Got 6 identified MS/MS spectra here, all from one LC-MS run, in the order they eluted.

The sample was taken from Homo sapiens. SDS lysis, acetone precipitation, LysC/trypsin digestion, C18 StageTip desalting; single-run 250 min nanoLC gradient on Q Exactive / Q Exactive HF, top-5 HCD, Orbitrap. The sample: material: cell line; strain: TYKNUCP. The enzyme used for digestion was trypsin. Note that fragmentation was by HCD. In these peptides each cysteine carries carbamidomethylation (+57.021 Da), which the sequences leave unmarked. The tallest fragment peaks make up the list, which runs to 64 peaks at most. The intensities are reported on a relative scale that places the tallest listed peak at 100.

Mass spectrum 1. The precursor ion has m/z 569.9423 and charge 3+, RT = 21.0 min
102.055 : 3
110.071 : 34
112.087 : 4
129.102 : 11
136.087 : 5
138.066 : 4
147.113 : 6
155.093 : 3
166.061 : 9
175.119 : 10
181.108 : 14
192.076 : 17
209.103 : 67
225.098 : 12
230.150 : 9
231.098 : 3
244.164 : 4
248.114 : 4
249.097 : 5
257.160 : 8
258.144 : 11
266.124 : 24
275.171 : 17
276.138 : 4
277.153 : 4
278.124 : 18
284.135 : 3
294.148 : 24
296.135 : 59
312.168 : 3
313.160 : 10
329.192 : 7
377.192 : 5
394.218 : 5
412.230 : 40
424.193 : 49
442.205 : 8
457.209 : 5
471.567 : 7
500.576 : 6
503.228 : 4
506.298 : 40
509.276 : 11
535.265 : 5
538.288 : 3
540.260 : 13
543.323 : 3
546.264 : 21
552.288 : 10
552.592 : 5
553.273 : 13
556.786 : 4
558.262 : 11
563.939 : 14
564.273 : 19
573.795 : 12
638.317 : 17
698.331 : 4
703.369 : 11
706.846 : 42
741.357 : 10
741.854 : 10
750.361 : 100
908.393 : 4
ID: AHSHEEASRPAATSTR [high]
Mods: none; Chemical formula: C68H110N26O26; Intensity explained: 59%; Bond coverage: 8 of 15; Source protein: Signal-induced proliferation-associated protein 1 (SIPA1, Q96FS4); Residues whose order the peaks leave open: A7-R9, P10-T15
Peak annotations:
175.12 y1
703.37 y7
509.28 y10++
573.80 y11++
638.32 y12++
706.85 y13++
471.57 y13+++
750.36 y14++
500.58 y14+++
546.26 y15+++
209.10 b2
296.14 b3
503.23 b9++
698.33 y13-NH3++
741.36 y14-H2O++
741.85 y14-NH3++
278.12 b3-H2O
181.11 a2
563.94 precursor-H2O+++
564.27 precursor-NH3+++
225.10 int HS
412.23 int ASRP
102.06 immonium E
110.07 immonium H
112.09 immonium R-NH3

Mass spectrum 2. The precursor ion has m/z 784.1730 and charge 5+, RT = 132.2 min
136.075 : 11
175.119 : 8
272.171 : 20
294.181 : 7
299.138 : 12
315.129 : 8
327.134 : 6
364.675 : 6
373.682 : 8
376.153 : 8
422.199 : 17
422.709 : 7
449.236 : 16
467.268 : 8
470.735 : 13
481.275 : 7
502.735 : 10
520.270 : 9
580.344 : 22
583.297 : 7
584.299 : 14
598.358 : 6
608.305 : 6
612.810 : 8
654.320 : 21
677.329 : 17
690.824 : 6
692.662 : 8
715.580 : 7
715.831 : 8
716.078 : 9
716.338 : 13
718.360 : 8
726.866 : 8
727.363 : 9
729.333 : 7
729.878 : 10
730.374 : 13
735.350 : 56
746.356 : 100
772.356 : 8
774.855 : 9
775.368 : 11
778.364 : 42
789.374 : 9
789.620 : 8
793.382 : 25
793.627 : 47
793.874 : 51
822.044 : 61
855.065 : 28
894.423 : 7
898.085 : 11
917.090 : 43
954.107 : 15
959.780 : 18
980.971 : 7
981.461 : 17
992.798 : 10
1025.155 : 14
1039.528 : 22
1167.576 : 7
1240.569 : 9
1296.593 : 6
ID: RPQYSNPPVQGEVMEGADNQGAGEQGRPVRQNMYR selected as M+1 [high]
Mods: none; Chemical formula: C162H255N55O55S2; Intensity explained: 59%; Bond coverage: 14 of 34; Source protein: Y-box-binding protein 1 (YBX1, P67809); Residues whose order the peaks leave open: R1-N6, N19-Y34
Peak annotations:
175.12 y1
980.97 y17++
654.32 y17+++
692.66 y18+++
716.34 y19+++
735.35 y20+++
778.36 y21+++
822.04 y22+++
855.07 y23+++
898.09 y24+++
917.09 y25+++
959.78 y26+++
992.80 y27+++
1025.16 y28+++
746.36 b6
373.68 b6++
470.74 b8++
1039.53 b9
520.27 b9++
1167.58 b10
584.30 b10++
612.81 b11++
677.33 b12++
726.87 b13++
729.33 b6-NH3
364.68 b6-H2O++
718.36 a6
294.18 int PPV
315.13 int QGE
608.31 int PPVQGE
136.08 immonium Y
727.36 b13++ M+1

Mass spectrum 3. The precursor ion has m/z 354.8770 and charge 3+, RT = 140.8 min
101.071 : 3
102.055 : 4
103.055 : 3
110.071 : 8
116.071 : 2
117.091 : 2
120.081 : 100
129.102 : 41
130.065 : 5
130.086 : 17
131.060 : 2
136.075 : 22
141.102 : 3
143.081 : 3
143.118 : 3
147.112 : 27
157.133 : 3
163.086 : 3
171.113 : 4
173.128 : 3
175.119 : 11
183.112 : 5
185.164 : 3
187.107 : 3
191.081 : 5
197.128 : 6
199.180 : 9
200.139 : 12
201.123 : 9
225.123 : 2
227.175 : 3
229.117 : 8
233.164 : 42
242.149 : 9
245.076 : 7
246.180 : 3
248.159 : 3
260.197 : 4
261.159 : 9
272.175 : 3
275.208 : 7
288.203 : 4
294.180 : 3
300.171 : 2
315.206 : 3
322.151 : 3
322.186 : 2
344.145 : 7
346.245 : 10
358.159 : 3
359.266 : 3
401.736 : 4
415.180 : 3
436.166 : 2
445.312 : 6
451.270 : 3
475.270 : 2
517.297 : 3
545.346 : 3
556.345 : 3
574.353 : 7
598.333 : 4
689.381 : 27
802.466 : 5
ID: LFLDEVAKK [very high]
Mods: none; Chemical formula: C50H83N11O14; Intensity explained: 69%; Bond coverage: 8 of 8; Source protein: E3 ubiquitin-protein ligase HERC2 (HERC2, O95714); Residues whose order the peaks leave open: none
Peak annotations:
147.11 y1
275.21 y2
346.25 y3
445.31 y4
574.35 y5
689.38 y6
802.47 y7
401.74 y7++
475.27 y8++
261.16 b2
129.10 y1-H2O
130.09 y1-NH3
556.35 y5-H2O
233.16 a2
143.12 int VA-CO
171.11 int VA
200.14 int AK
201.12 int LD-CO
229.12 int LD
245.08 int DE
344.15 int DEV
358.16 int LDE
415.18 int DEVA
102.06 immonium E
120.08 immonium F

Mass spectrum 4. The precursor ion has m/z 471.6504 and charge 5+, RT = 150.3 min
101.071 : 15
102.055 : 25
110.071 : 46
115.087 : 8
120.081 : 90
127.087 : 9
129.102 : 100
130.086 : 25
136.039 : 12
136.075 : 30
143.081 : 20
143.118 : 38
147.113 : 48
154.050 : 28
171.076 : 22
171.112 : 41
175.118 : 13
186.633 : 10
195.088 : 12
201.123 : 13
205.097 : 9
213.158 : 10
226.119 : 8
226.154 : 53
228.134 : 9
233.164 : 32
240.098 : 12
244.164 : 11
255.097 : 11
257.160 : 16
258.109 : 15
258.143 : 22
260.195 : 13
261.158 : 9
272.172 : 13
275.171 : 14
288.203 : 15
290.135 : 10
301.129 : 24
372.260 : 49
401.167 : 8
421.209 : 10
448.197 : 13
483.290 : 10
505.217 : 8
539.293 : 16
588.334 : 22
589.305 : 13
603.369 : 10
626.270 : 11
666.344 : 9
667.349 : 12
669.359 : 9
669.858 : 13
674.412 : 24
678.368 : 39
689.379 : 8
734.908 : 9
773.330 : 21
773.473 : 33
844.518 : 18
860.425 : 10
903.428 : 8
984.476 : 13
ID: LFYHGPGNLGIRPDQTSEPKK [high]
Mods: none; Chemical formula: C106H164N30O31; Intensity explained: 47%; Bond coverage: 7 of 20; Source protein: NADH-cytochrome b5 reductase 2 (CYB5R2, Q6BCY4); Residues whose order the peaks leave open: L1-F2, Y3-N8, G10-Q15, S17-E18, P19-K20
Peak annotations:
147.11 y1
372.26 y3
186.63 y3++
588.33 y5
689.38 y6
678.37 y12++
734.91 y13++
261.16 b2
129.10 y1-H2O
130.09 y1-NH3
483.29 y4-H2O
669.36 y12-H2O++
669.86 y12-NH3++
233.16 a2
448.20 int FYH
505.22 int FYHG
101.07 immonium Q
102.06 immonium E
110.07 immonium H
120.08 immonium F
136.08 immonium Y

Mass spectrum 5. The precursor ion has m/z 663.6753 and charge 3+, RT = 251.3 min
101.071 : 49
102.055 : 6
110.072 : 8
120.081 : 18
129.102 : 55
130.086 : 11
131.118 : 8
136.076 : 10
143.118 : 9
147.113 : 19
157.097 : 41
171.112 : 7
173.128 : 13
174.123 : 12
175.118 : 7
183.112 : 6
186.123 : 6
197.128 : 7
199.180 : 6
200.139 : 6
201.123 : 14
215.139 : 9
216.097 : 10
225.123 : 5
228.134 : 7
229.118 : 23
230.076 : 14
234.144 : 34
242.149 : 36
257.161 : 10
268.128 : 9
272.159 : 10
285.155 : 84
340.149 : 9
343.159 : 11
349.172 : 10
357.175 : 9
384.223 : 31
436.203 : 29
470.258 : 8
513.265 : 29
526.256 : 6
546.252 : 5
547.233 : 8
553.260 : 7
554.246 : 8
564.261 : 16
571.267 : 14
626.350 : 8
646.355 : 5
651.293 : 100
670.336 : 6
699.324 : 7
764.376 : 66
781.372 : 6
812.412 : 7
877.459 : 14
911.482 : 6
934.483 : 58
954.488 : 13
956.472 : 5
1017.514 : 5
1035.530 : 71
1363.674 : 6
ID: [+43.0058]-LQVELDNVTGLLSQSDSK [very high]
Mods: carbamylation on the N-terminus; Chemical formula: C83H141N23O33; Intensity explained: 81%; Bond coverage: 15 of 17; Source protein: Myosin-9 (MYH9, P35579); Residues whose order the peaks leave open: D6-V8
Peak annotations:
147.11 y1
234.14 y2
349.17 y3
436.20 y4
564.26 y5
651.29 y6
764.38 y7
877.46 y8
934.48 y9
1035.53 y10
1363.67 y13
157.10 b1
285.16 b2
384.22 b3
513.27 b4
626.35 b5
954.49 b8
130.09 y1-NH3
546.25 y5-H2O
547.23 y5-NH3
1017.51 y10-H2O
268.13 b2-NH3
129.10 a1
257.16 a2
143.12 int GL-CO
171.11 int GL
173.13 int VT-CO
183.11 int VT-H2O
200.14 int QV-CO
201.12 int VT
216.10 int SQ
228.13 int QV
229.12 int VE
230.08 int DN
272.16 int TGL
343.16 int LDN
357.18 int QVE
470.26 int QVEL
101.07 immonium Q
102.06 immonium E

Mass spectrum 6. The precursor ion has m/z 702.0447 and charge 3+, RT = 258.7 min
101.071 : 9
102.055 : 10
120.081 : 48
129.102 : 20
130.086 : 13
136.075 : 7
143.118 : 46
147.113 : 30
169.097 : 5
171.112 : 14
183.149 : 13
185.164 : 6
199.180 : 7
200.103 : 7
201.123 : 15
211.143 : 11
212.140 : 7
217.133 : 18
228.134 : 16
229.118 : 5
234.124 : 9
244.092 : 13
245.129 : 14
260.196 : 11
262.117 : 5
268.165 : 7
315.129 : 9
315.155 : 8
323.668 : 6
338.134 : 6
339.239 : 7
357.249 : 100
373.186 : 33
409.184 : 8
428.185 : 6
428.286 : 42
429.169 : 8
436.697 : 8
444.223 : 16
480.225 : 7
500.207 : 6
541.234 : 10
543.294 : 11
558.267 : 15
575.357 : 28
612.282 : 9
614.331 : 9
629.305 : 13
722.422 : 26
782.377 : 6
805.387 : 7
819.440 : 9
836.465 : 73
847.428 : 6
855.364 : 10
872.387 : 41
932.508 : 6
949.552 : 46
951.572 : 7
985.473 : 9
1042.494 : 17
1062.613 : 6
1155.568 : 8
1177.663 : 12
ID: GLPFQANAQDIINFFAPLK [very high]
Mods: none; Chemical formula: C100H150N24O26; Intensity explained: 82%; Bond coverage: 14 of 18; Source protein: G-rich sequence factor 1 (GRSF1, Q12849); Residues whose order the peaks leave open: G1-L2, F4-Q5, N7-Q9
Peak annotations:
147.11 y1
260.20 y2
357.25 y3
428.29 y4
575.36 y5
722.42 y6
836.47 y7
949.55 y8
1177.66 y10
171.11 b2
268.17 b3
543.29 b5
614.33 b6
1042.49 b10
1155.57 b11
129.10 y1-H2O
130.09 y1-NH3
339.24 y3-H2O
819.44 y7-NH3
782.38 b8-NH3
143.12 a2
169.10 int AP
183.15 int LP-CO
200.10 int QA
201.12 int DI-CO
211.14 int LP
217.13 int PF-CO
228.13 int IN
229.12 int DI
234.12 int NF-CO
244.09 int QD
245.13 int PF
262.12 int NF
315.13 int AQD
373.19 int PFQ
409.18 int NFF
429.17 int NAQD
444.22 int PFQA
480.23 int NFFA
558.27 int PFQAN
629.31 int PFQANA
101.07 immonium Q
120.08 immonium F